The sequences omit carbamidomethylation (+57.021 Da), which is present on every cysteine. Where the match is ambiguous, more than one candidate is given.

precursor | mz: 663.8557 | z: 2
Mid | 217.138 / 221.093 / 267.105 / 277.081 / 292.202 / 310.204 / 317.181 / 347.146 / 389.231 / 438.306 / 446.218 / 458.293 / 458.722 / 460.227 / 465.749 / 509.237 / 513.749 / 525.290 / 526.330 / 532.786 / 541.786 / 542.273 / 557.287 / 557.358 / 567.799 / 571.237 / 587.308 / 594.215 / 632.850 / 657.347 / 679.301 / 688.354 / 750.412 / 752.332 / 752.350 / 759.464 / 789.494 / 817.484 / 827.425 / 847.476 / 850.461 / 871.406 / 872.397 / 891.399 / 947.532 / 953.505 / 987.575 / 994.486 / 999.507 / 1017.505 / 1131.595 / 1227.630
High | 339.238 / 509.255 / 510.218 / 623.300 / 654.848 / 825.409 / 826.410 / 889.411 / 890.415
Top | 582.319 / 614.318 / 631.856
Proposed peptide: VPLKHELEM(+15.99)SK
Confidence in the match: 99%
Mods: oxidation on M9; Monoisotopic mass: 1325.7013 Da; Precursor mass error: -3.4 ppm; Bonds covered: 6 of 10; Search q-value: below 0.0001; Neutral mass: 1325.697 Da
Fragment matches:
582.319	y10-CH4SO++
614.318	y10++
631.856	prec-CH4SO++
890.415	y7 isotope
889.411	y7
825.409	y7-CH4SO
339.238	PLK internal
509.255	y8++
623.300	y5
654.848	prec-H2O++
510.218	y4
1017.505	y8
872.397	y7-NH3
317.181	y3-CH4SO
752.350	y6
1227.630	y10
871.406	y7-H2O
953.505	y8-CH4SO
557.358	b5-H2O
438.306	b4
789.494	a7
817.484	b7
999.507	y8-H2O
292.202	b3-H2O
557.287	y9-NH3++

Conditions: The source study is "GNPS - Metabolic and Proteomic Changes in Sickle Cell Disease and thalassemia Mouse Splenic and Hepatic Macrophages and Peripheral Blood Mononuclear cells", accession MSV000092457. Biological source: Mus musculus. Conditions of this sample: material: spleen macrophages; health: beta-thalassemia; genotype: Hbbth3/+ (heterozygous beta1/beta2 globin deletion). Digestion was done with trypsin. Data acquired on timsTOF Pro 2.